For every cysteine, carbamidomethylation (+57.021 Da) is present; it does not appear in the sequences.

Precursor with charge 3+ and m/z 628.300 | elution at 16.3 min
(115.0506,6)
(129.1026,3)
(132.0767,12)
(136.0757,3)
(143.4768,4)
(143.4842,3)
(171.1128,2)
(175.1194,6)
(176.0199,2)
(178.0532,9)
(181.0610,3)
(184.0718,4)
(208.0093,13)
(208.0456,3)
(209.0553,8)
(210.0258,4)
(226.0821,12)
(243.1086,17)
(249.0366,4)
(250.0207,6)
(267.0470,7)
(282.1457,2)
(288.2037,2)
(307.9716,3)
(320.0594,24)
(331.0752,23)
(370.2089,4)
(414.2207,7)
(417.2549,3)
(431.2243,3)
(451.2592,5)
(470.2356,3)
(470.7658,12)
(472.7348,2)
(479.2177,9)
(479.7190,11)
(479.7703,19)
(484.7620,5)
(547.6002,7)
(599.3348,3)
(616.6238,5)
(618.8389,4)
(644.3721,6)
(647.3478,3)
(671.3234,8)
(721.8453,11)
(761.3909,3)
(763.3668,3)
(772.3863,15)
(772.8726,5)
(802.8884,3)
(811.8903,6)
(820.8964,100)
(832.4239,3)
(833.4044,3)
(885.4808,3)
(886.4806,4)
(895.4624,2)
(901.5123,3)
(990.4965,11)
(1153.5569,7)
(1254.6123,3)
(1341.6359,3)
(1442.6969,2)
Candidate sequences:
  NQPTTSTYGTANTENRK | 99%
PTMs: none; Matched intensity: 42%; Backbone bonds with an ion: 10 of 16; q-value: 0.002; From protein: Condensin complex subunit dpy-26 (dpy-26, G5EGE9); Taxon: Caenorhabditis elegans; Precursor neutral mass: 1881.878 Da
Annotation:
- 417.2549: y3
- 647.3478: y5
- 761.3909: y6
- 832.4239: y7
- 990.4965: y9
- 1153.5569: y10
- 1254.6123: y11
- 1341.6359: y12
- 671.3234: y12 2+
- 1442.6969: y13
- 721.8453: y13 2+
- 820.8964: y15 2+
- 547.6002: y15 3+
- 243.1086: b2
- 129.1026: y1-H2O
- 763.3668: y14-H2O 2+
- 811.8903: y15-H2O 2+
- 226.0821: b2-NH3
- 136.0757: immonium Y

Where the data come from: Sample organism: Caenorhabditis elegans. Recorded for this sample: treatment: BS3 cross-linking; dose: 0.5 mM BS3; extract: in-gel trypsin digest of cross-linked bands. The peptides come from proteins digested with trypsin. Recorded on Orbitrap Ascend.